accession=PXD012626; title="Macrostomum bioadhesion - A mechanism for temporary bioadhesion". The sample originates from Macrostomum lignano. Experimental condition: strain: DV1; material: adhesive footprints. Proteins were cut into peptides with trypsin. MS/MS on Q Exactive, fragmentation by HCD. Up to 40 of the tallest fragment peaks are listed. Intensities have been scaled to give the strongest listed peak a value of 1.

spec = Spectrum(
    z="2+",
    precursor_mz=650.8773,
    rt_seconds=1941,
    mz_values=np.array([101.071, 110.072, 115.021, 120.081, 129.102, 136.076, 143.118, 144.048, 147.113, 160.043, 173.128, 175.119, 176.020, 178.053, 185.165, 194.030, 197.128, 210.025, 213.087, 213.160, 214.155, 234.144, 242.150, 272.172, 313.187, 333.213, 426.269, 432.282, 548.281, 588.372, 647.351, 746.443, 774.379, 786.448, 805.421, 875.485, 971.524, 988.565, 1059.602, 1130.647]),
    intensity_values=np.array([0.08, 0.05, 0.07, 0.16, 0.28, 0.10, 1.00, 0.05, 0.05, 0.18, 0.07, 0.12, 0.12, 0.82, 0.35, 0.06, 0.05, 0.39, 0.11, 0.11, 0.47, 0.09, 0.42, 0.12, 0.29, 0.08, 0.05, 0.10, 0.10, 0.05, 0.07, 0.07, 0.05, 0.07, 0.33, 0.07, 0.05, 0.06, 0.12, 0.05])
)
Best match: (+57.02)-IAALESAGVVVSK (prob. 0.85); or another sequence or form (prob. 0.15)
PTMs: carbamidomethylation on the N-terminus
Molecular formula: C57H101N15O19
Calculated mass: 1299.7398 Da
Precursor mass error: +0.2 ppm
Bonds covered: 10 of 12
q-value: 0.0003
Precursor neutral mass: 1299.740 Da
Stretches of unproven order: S6-A7, G8-V9
Peaks accounted for: y1-H2O+ 129.102, a1+ 143.118, y1+ 147.113, a2+ 214.155, y2+ 234.144, b2+ 242.150, b3+ 313.187, y3+ 333.213, b4+ 426.269, y4+ 432.282, y6+ 588.372, y8+ 746.443, y9+ 875.485, y10+ 988.565, y11+ 1059.602, y12+ 1130.647